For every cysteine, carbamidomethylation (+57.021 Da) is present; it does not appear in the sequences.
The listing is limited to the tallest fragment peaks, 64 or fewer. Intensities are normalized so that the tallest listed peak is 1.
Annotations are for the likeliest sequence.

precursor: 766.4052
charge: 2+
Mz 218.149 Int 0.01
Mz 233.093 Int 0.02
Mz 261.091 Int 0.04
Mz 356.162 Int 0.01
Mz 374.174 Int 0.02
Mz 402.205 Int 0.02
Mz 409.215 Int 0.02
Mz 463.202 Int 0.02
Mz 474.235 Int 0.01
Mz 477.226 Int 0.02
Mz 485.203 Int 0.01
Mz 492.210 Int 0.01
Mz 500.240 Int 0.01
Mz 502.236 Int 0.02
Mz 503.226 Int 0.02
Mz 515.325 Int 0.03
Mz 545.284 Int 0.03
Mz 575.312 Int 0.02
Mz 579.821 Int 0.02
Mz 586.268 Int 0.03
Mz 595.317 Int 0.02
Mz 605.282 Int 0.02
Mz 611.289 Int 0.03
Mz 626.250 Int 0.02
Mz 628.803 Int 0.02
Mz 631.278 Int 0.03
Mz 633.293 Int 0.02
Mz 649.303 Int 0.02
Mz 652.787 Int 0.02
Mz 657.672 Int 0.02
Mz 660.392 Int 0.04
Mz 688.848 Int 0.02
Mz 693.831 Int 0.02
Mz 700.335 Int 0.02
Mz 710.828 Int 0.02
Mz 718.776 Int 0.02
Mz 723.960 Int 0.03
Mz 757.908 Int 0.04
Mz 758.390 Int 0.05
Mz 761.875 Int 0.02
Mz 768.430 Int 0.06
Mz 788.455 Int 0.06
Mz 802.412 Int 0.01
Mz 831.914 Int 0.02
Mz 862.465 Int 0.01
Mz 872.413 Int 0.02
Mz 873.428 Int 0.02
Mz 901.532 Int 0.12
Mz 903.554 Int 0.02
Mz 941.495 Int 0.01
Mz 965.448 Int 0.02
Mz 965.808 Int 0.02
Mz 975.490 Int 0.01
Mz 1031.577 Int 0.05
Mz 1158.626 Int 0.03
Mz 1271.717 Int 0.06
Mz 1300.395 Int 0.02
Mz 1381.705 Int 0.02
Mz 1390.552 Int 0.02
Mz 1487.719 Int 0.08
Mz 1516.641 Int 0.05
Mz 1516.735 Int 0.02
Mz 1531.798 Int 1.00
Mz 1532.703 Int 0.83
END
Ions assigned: 218.149 = y2 +AK, 660.392 = y5 +LK[Lactyl]E, 788.455 = y6 +Q, 901.532 = y7 +I, 1158.626 = y9 +QE, 579.821 = y9++, 1271.717 = y10 +I, 261.091 = b2 +ME, 374.174 = b3 +I, 502.236 = b4 +Q, 631.278 = b5 +E, 872.413 = b7 +IQ, 356.162 = b3-H2O, 485.203 = b4-NH3, 233.093 = a2, 474.235 = a4, 1531.798 = prec
Matches:
1. MEIQEIQLK[Lactyl]EAK	0.40
2. MELQEIQLK[Lactyl]EAK	0.30
3. other	0.30
Precursor neutral mass: 1530.796 Da

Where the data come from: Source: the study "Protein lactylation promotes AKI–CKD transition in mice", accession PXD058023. The analysed material came from Mus musculus. Experimental condition: material: kidney. Peptides were produced with trypsin as the protease. The mass spectrometer was timsTOF Pro. These are deconvoluted peaks, so an ion of higher charge, the precursor included, can appear at its 1+ m/z.